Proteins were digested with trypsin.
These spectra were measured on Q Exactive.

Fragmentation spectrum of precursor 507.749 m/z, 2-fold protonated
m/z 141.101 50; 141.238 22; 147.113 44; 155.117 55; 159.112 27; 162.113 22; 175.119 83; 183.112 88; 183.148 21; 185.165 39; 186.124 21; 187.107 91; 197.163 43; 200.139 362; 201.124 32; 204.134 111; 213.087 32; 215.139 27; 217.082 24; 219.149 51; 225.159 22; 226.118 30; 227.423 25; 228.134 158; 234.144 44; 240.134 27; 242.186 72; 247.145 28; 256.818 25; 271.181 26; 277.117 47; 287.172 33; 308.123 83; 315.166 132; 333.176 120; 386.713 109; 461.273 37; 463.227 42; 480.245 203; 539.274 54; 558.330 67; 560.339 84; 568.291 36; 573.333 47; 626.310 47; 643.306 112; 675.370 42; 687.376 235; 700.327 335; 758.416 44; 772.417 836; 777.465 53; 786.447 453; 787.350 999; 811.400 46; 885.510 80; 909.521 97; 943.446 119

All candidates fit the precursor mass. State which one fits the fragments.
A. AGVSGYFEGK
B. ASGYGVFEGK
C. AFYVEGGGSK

AGVSGYFEGK, labeled A. Matched fragment ions of the b and y series: 9 for A, 5 for B and 3 for C.

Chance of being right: 0.99
Fragment ions: 147.113 y1, 186.124 y2-H2O, 187.107 y2-NH3, 200.139 a3, 204.134 y2, 228.134 b3, 277.117 int. FE, 287.172 a4, 308.123 int. SGY, 315.166 b4, 333.176 y3, 480.245 y4, 643.306 y5, 700.327 y6, 943.446 y9